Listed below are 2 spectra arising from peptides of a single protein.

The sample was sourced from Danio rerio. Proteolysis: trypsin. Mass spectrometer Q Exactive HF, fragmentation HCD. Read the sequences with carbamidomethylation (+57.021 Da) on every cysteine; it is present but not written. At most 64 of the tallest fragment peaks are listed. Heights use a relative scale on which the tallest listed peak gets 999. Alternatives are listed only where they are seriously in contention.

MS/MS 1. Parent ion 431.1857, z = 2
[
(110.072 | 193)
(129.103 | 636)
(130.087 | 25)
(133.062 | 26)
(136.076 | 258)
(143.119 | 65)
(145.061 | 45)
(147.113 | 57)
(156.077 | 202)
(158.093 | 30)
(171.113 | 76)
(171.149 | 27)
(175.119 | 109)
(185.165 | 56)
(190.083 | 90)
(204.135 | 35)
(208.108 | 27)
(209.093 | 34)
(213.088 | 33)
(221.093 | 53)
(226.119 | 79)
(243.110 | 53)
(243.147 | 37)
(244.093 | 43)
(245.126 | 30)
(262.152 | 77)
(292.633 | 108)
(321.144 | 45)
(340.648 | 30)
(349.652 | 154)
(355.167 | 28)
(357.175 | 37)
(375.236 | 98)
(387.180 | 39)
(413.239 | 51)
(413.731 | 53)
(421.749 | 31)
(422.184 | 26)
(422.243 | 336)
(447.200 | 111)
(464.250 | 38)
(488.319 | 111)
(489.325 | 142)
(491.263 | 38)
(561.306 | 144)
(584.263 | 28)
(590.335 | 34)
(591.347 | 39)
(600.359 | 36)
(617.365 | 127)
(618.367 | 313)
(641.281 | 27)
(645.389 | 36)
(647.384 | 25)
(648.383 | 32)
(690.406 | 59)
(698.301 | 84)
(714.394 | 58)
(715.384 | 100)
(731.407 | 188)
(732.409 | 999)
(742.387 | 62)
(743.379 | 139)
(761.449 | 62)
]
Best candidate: YGGHGFSH (confident, 99%)
Peaks accounted for: 156.077 [y(1)]; 243.110 [y(2)]; 447.200 [y(4)]; 584.263 [y(5)]; 292.633 [y(5)^2]; 641.281 [y(6)]; 321.144 [y(6)^2]; 698.301 [y(7)]; 349.652 [y(7)^2]; 221.093 [b(2)]; 340.648 [y(7)-18^2]; 422.184 [prec-18^2]; 110.072 [Imm-H]; 136.076 [Imm-Y]

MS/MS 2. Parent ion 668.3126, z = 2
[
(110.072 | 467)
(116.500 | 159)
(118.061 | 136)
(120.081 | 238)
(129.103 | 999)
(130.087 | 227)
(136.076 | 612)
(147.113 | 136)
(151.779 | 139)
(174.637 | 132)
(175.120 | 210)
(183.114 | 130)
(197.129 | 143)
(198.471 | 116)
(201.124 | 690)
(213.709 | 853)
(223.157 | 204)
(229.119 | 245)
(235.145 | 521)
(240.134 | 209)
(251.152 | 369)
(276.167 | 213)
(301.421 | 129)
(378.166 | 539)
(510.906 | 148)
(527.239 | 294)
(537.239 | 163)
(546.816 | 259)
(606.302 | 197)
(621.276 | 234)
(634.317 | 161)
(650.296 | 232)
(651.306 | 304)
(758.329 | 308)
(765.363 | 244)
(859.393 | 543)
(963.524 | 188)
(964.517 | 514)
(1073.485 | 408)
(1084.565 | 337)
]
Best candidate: YVDVTHSEETR (confident, 99%)
Peaks accounted for: 175.120 [y(1)]; 276.167 [y(2)]; 621.276 [y(5)]; 758.329 [y(6)]; 859.393 [y(7)]; 1073.485 [y(9)]; 537.239 [y(9)^2]; 378.166 [b(3)]; 235.145 [a(2)]; 110.072 [Imm-H]; 136.076 [Imm-Y]

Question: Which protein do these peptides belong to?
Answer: N-acetyltaurine hydrolase (pter, Q0P3Z2).

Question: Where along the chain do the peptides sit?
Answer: YVDVTHSEETR (128-138), YGGHGFSH (308-315).

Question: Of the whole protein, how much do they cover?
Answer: 19 of its 349 residues (5%).